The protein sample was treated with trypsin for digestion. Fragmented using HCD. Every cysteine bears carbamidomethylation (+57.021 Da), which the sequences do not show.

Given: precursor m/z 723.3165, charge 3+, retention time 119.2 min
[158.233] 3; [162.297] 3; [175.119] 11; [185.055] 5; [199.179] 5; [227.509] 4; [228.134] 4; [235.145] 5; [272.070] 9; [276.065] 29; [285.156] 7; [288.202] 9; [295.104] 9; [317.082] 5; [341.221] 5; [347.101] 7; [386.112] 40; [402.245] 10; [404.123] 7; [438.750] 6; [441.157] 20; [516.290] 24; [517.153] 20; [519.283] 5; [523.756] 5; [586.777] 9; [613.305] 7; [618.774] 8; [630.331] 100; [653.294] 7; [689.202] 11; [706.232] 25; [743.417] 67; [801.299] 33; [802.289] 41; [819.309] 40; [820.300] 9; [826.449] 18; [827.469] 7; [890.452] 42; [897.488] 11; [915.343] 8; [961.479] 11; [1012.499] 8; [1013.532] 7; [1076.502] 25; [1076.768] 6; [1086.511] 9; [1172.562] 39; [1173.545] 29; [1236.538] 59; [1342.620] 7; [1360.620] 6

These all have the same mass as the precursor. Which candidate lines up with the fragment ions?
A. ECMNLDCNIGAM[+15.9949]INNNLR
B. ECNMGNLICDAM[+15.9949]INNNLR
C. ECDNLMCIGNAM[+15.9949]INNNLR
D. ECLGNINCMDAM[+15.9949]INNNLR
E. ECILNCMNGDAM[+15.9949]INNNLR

B = ECNMGNLICDAM[+15.9949]INNNLR.

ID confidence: 99%
What each peak is: 175.119 [y(1)]; 288.202 [y(2)]; 402.245 [y(3)]; 516.290 [y(4)]; 630.331 [y(5)]; 743.417 [y(6)]; 890.452 [y(7)]; 961.479 [y(8)]; 1076.502 [y(9)]; 1236.538 [y(10)]; 618.774 [y(10)++]; 404.123 [b(3)]; 706.232 [b(6)]; 819.309 [b(7)]; 613.305 [y(5)-NH3]; 826.449 [y(7)-CH4SO]; 897.488 [y(8)-CH4SO]; 586.777 [y(10)-CH4SO++]; 272.070 [b(2)-H2O]; 386.112 [b(3)-H2O]; 517.153 [b(4)-H2O]; 689.202 [b(6)-NH3]; 801.299 [b(7)-H2O]; 802.289 [b(7)-NH3]; 228.134 [int NL]; 276.065 [int CD]; 285.156 [int GNL]; 341.221 [int NLI]; 347.101 [int CDA]